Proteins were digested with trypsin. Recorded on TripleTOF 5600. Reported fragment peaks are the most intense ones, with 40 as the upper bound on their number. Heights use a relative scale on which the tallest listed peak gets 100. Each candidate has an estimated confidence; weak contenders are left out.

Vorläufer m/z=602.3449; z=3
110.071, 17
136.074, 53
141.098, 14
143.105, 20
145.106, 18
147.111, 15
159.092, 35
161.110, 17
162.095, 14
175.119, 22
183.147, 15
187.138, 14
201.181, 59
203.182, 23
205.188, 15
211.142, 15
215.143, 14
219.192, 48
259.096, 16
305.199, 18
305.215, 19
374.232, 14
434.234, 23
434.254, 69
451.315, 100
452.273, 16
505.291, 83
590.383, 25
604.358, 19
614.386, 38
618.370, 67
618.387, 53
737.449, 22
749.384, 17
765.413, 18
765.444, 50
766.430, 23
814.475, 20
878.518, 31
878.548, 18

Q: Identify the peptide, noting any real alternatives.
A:
  [+304.2054]-EAIFLIEAYK[+304.2054] - very high

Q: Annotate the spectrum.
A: imm. Y at 136.07; b1 at 434.25; y1 at 451.32; b2 at 505.29; a3 at 590.38; y2 at 614.39; b3 at 618.37; a4 at 737.45; b4 at 765.44; y4 at 814.48; b5 at 878.52

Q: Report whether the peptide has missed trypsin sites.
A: No site was missed.